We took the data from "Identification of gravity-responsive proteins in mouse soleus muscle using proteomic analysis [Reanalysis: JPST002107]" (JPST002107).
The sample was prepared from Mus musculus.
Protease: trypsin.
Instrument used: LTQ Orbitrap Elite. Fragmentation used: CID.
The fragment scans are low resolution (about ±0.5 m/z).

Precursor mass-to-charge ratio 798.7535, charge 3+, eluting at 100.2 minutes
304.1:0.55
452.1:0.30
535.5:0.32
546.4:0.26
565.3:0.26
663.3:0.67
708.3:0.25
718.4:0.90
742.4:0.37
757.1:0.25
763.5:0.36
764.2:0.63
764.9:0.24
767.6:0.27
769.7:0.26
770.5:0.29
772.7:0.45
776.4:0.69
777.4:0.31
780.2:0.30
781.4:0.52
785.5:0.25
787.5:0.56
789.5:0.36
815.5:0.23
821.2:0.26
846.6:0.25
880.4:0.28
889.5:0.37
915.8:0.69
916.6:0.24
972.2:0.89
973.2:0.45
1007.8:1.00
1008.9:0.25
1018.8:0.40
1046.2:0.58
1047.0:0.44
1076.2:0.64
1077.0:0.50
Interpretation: [Carbamidomethyl]-VSHALAEGLGVIAC[Carbamidomethyl]IGEKLDER
Confidence: about even
Also possible: VSH[Carbamidomethyl]ALAEGLGVIAC[Carbamidomethyl]IGEKLDER, less likely
Measured neutral mass: 2393.239 Da
Peak assignments for the first candidate: y19^2 (1007.8) | b14^2 (718.4) | y18^2 (972.2) | y17^2 (915.8) | y20^2 (1076.2) | b20^2 (1046.2) | y2 (304.1) | y6 (789.5) | b4 (452.1) | y16^2 (880.4) | b5 (565.3) | b11^2 (546.4) | y7 (846.6) | y15^2 (815.5)